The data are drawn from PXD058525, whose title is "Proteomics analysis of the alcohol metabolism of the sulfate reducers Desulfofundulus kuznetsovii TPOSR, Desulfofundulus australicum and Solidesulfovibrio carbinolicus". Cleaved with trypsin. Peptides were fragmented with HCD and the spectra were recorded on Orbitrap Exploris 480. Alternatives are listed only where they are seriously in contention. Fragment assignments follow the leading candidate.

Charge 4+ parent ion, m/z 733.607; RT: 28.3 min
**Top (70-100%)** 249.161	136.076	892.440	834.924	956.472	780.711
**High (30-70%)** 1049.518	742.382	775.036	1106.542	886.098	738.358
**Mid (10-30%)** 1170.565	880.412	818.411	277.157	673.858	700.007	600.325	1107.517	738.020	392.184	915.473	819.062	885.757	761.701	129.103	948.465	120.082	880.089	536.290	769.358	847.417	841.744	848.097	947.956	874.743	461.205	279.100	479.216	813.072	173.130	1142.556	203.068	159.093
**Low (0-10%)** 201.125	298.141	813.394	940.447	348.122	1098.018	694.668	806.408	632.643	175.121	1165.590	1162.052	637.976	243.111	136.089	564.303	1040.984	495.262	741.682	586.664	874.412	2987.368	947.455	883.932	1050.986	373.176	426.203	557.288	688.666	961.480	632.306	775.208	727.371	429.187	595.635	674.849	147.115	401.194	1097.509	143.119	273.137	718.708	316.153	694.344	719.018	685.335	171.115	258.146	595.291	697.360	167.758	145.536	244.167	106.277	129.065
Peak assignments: y1 = 175.121 | y7 = 818.411 | y8 = 915.473 | y9^2 = 536.290 | y10^2 = 600.325 | y11^2 = 673.858 | y12^2 = 742.382 | y12^3 = 495.262 | y13^2 = 806.408 | y14^2 = 834.924 | y15^2 = 892.440 | y15^3 = 595.291 | y16^2 = 956.472 | y16^3 = 637.976 | y17^2 = 1049.518 | y17^3 = 700.007 | y18^2 = 1106.542 | y18^3 = 738.020 | y19^3 = 761.701 | y20^2 = 1170.565 | y20^3 = 780.711 | y22^3 = 847.417 | y23^3 = 885.757 | b2 = 277.157 | b3 = 392.184 | b4 = 479.216 | y7-17^2 = 401.194 | y15-17^2 = 883.932 | y16-18^2 = 947.455 | y16-17^2 = 947.956 | y17-17^2 = 1040.984 | y18-17^2 = 1098.018 | y20-17^2 = 1162.052 | b4-18 = 461.205 | b19-17^2 = 1097.509 | a2 = 249.161 | int(GA) = 129.065 | int(LG-28) = 143.119 | int(LG) = 171.115 | int(SL-28) = 173.130 | int(SL) = 201.125 | int(DS) = 203.068 | int(GAN) = 243.111 | int(SLG) = 258.146 | int(YD) = 279.100 | int(DSL-18) = 298.141 | int(DSL) = 316.153 | int(DSLG) = 373.176 | int(NWQ) = 429.187 | F immonium = 120.082 | Y immonium = 136.076 | W immonium = 159.093 | y18^3 iso1 = 738.358 | y23^3 iso1 = 886.098 | y16-17^2 iso1 = 948.465
Peptide: LYDSLGANWQDGQHFQRPPGFENVR, probability 99%
Elemental formula: C131H187N39O39
Monoisotopic mass: 2930.3848 Da
Share of listed intensity explained: 74%
Cleavages seen: 18 of 24
Order taken from the database: L1-Y2, P19-V24